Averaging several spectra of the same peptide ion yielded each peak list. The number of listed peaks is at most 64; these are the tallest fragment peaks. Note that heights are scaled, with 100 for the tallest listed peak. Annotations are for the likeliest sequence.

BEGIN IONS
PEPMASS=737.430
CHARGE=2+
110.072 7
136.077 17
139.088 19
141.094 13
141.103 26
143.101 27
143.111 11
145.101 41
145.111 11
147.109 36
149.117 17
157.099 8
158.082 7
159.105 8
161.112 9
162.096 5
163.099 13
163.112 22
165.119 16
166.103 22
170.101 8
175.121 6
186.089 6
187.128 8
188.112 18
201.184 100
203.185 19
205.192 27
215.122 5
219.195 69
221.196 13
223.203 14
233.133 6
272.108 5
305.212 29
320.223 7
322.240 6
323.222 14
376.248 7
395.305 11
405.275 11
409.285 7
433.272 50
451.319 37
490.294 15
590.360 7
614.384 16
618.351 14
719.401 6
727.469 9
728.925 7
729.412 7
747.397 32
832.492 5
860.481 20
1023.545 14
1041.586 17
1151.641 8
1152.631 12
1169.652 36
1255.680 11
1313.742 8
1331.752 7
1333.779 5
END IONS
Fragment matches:
m/z 136.077: immonium Y
m/z 305.212: whole tag
m/z 405.275: a1
m/z 433.272: b1
m/z 451.319: y1
m/z 490.294: b2
m/z 590.360: a3
m/z 614.384: y2
m/z 618.351: b3
m/z 719.401: a4
m/z 727.469: y3
m/z 728.925: precursor-NH3++
m/z 747.397: b4
m/z 832.492: a5
m/z 860.481: b5
m/z 1023.545: b6
m/z 1041.586: y6
Peptide: [iTRAQ8plex]-QGQELYK[iTRAQ8plex]
Probability: 0.99
Formula: C52[13C]14H108N16[15N]2O19 | Monoisotopic mass: 1472.8449 Da | Intensity explained: 28% | Cleavages seen: 6 of 6 | Taxon: Escherichia coli | Order not shown by the fragments: none

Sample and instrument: In terms of species, the sample is from Escherichia coli. Fragmentation by HCD.